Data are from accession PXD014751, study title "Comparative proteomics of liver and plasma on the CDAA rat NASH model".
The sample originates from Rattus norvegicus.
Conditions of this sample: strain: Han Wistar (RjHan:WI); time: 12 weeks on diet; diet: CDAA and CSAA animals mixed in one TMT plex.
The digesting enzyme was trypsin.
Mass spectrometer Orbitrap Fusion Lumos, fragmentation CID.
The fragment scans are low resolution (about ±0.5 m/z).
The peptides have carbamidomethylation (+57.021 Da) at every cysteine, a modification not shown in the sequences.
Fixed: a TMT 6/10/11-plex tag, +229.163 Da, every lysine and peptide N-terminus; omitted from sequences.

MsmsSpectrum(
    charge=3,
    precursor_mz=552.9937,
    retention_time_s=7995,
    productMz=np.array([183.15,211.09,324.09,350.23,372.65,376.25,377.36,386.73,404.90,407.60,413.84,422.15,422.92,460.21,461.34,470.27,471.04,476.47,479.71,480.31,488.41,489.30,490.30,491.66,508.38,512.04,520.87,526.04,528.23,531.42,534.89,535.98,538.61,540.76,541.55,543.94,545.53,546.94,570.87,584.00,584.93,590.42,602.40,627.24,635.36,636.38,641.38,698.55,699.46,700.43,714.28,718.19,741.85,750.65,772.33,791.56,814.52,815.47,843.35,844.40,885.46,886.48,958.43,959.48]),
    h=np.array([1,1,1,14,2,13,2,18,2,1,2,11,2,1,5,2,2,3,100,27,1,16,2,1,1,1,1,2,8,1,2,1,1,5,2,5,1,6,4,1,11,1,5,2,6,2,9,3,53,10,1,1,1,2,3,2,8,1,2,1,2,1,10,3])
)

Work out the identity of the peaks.
y(1) at 376.25, y(2) at 489.30, y(3) at 602.40, y(4) at 699.46, y(4) 2+ at 350.23, y(5) at 814.52, y(6) at 885.46, b(3) at 635.36, b(4) at 772.33, b(4) 2+ at 386.73, b(5) 2+ at 422.15, b(6) at 958.43, b(6) 2+ at 479.71, b(7) 2+ at 528.23, b(8) 2+ at 584.93, b(9) 2+ at 641.38, p-H2O 3+ at 546.94, y(1) 13C at 377.36, y(2) 13C at 490.30, b(3) 13C at 636.38, y(4) 13C at 700.43, y(5) 13C at 815.47, y(6) 13C at 886.48, b(6) 13C at 959.48

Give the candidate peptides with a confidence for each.
YLEHADPLLK (high)